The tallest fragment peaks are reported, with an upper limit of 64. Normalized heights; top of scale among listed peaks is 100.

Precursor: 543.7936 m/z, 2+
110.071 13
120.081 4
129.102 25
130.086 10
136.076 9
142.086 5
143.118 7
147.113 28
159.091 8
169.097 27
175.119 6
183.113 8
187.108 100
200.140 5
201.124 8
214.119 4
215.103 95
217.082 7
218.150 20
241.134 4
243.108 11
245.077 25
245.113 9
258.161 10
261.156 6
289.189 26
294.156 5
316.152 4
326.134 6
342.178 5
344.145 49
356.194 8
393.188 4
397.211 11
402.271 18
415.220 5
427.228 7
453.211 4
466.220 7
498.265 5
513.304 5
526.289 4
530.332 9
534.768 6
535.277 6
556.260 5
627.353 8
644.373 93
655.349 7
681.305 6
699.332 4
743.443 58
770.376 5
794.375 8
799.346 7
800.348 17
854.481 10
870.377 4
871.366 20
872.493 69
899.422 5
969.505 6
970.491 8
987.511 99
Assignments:
y1 +K 147.113
y2 +A 218.150
y3 +A 289.189
y4 +L 402.271
y5 +Q 530.332
y6 +N 644.373
y7 +V 743.443
y8 +E 872.493
y9 +N(deam) 987.511
b2 +VN(deam) 215.103
b3 +E 344.145
y1-H2O 129.102
y1-NH3 130.086
y2-H2O 200.140
y2-NH3 201.124
y5-NH3 513.304
y6-NH3 627.353
y8-H2O 854.481
y9-H2O 969.505
y9-NH3 970.491
b3-H2O 326.134
a2 187.108
a3 316.152
p-NH3²⁺ 535.277
internal VN 214.119
internal N(deam)E-CO 217.082
internal NQ 243.108
internal N(deam)E 245.077
internal VNQ 342.178
internal NQL 356.194
internal NQLA 427.228
Plausible peptides: {"VN(deam)EVNQLAAK": 0.99}
Matched intensity: 77%
Bond coverage: 9 of 9
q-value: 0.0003
Neutral mass: 1085.573 Da
Residues the ladder does not order: none

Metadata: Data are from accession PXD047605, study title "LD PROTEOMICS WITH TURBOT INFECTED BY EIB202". Biological source: Scophthalmus maximus. Recorded for this sample: material: liver lipid droplets; time: 48 hours post-injection; treatment: PBS injection (control). Cleavage enzyme: trypsin. How were the spectra acquired? On Q Exactive HF, using HCD.